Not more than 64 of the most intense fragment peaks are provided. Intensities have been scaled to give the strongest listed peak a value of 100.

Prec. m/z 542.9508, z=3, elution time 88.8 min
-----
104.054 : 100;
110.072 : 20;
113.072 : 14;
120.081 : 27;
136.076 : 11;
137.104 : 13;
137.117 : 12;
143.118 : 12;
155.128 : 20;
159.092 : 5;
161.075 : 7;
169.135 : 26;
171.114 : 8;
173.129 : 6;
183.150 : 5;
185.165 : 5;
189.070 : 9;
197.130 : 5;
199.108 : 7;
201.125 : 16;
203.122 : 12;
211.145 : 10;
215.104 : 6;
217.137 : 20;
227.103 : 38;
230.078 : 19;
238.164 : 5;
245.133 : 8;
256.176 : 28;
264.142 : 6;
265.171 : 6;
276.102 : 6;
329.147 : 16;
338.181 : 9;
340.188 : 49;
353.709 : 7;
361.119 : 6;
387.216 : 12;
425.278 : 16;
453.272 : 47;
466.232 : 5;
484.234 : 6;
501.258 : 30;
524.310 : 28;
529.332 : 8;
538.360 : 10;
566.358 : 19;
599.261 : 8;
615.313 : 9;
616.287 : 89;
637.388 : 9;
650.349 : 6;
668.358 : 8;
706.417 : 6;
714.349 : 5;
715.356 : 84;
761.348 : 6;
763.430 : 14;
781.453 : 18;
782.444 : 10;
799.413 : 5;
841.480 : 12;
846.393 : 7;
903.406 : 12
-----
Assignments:
  155.13 y(1) +K[Label:13C(6)15N(2)]
  256.18 y(2) +T
  387.22 y(3) +M
  501.26 y(4) +N
  616.29 y(5) +D
  715.36 y(6) +V
  846.39 y(7) +M
  211.15 b(2) +IP
  340.19 b(3) +E
  453.27 b(4) +L
  566.36 b(5) +L
  637.39 b(6) +A
  781.45 b(8) +SG
  137.12 y(1)-H2O
  238.16 y(2)-H2O
  484.23 y(4)-NH3
  599.26 y(5)-NH3
  706.42 b(7)-H2O
  763.43 b(8)-H2O
  183.15 a(2)
  425.28 a(4)
  538.36 a(5)
  161.08 GM-CO internal
  189.07 GM internal
  199.11 PE-CO internal
  215.10 VD internal
  227.10 PE internal
  230.08 DN internal
  276.10 SGM internal
  329.15 VDN internal
  361.12 DNM internal
  524.31 PELLA internal
  104.05 imm(M)
Ranked matches: {"IPELLASGMVDNMTK[Label:13C(6)15N(2)]": 0.99}
Formula: C63[13C]6H119N15[15N]2O23S2; Precursor error: +3.5 ppm; Explained intensity: 70%; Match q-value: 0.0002; Species: Homo sapiens; Order taken from the database: I1-P2, S7-G8

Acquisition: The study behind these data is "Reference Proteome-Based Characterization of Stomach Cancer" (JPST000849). Species of origin: Homo sapiens. Sample details: strain: SNU-16; material: cells; health: stomach cancer; fraction: fraction 6. Proteolysis: trypsin. Run on Q Exactive, fragmented with HCD.